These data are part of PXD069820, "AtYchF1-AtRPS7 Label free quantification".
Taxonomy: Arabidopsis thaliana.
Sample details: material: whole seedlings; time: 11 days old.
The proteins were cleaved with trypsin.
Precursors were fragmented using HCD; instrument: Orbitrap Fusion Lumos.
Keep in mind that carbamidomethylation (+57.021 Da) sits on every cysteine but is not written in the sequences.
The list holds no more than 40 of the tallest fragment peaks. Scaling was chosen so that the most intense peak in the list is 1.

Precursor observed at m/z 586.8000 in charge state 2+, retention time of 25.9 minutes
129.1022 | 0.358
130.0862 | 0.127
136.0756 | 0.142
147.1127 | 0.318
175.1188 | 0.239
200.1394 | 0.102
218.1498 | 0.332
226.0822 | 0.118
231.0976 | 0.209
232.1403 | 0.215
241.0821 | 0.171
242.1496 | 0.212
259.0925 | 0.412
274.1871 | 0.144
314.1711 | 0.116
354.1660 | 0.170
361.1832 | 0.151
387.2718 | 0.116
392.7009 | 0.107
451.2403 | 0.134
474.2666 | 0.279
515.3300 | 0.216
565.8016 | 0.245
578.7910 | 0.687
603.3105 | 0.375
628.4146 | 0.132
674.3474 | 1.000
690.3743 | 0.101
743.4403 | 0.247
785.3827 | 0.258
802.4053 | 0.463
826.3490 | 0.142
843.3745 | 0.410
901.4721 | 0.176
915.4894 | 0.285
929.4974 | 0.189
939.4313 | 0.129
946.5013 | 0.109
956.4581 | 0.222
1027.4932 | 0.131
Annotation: y1 at 175.1188, b2-H2O at 226.0822, y3 at 387.2718, y4 at 515.3300, y5 at 628.4146, y6 at 743.4403, y8 at 929.4974
First choice: ENGEDLQVLR
Chance of being right: 45%
Lower-ranked matches: ENGEDIQVLR [45%]
These differ only by I and L, which have the same mass.
Precursor neutral mass: 1171.585 Da